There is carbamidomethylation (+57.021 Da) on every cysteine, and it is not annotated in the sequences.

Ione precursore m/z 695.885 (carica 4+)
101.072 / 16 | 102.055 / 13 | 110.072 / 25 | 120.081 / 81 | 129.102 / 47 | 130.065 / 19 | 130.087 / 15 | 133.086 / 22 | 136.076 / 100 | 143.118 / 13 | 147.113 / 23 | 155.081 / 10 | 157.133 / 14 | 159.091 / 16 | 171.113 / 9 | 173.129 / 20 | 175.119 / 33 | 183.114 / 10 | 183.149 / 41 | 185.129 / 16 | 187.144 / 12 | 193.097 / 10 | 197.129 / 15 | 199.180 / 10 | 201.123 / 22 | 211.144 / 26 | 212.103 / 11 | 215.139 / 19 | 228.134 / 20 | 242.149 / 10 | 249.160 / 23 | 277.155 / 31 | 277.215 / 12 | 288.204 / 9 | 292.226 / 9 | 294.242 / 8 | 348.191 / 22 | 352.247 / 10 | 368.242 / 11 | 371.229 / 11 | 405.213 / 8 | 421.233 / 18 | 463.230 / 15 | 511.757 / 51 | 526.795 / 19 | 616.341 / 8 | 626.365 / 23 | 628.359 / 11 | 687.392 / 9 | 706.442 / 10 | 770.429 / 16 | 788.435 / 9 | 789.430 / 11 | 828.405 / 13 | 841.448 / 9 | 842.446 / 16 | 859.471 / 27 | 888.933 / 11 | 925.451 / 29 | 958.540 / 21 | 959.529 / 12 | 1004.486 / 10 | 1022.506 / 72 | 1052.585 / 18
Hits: {"KCLTLATAVVQLYLALPPGAEHWTK": "90%"}
Modifications: only the fixed ones | Elemental formula: C129H206N32O34S | Bond coverage: 8 of 24 | Source protein: Actin nucleation-promoting factor WAS (WAS, P42768) | Taxon: Homo sapiens
Assignments:
101.072 / 16 (immonium Q) | 102.055 / 13 (immonium E) | 110.072 / 25 (immonium H) | 120.081 / 81 (?) | 129.102 / 47 (y1-H2O) | 130.065 / 19 (?) | 130.087 / 15 (y1-NH3) | 133.086 / 22 (?) | 136.076 / 100 (immonium Y) | 143.118 / 13 (internal AV-CO) | 147.113 / 23 (y1) | 155.081 / 10 (internal PG) | 157.133 / 14 (internal LA-CO) | 159.091 / 16 (immonium W) | 171.113 / 9 (internal AV) | 173.129 / 20 (?) | 175.119 / 33 (?) | 183.114 / 10 (?) | 183.149 / 41 (internal LP-CO) | 185.129 / 16 (internal LA) | 187.144 / 12 (internal LT-CO) | 193.097 / 10 (b3-NH3++) | 197.129 / 15 (internal LT-H2O) | 199.180 / 10 (?) | 201.123 / 22 (?) | 211.144 / 26 (internal LP) | 212.103 / 11 (?) | 215.139 / 19 (internal LT) | 228.134 / 20 (internal VQ) | 242.149 / 10 (internal QL) | 249.160 / 23 (internal LY-CO) | 277.155 / 31 (internal LY) | 277.215 / 12 (?) | 288.204 / 9 (?) | 292.226 / 9 (?) | 294.242 / 8 (?) | 348.191 / 22 (internal YLA) | 352.247 / 10 (?) | 368.242 / 11 (?) | 371.229 / 11 (internal TAVV) | 405.213 / 8 (internal QLY) | 421.233 / 18 (b8-H2O++) | 463.230 / 15 (y8++) | 511.757 / 51 (y9++) | 526.795 / 19 (?) | 616.341 / 8 (?) | 626.365 / 23 (?) | 628.359 / 11 (?) | 687.392 / 9 (b6) | 706.442 / 10 (?) | 770.429 / 16 (b7-H2O) | 788.435 / 9 (b7) | 789.430 / 11 (y14-H2O++) | 828.405 / 13 (y7) | 841.448 / 9 (?) | 842.446 / 16 (b8-NH3) | 859.471 / 27 (b8) | 888.933 / 11 (?) | 925.451 / 29 (y8) | 958.540 / 21 (b9) | 959.529 / 12 (?) | 1004.486 / 10 (y9-H2O) | 1022.506 / 72 (y9) | 1052.585 / 18 (?)

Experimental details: Organism of origin: Homo sapiens. Conditions of this sample: material: peripheral blood mononuclear cells; treatment: untreated control; extract: nuclear proteins; method: Q Exactive LC-MS/MS. Proteins were subjected to digestion with trypsin. The peptide ions were fragmented by HCD.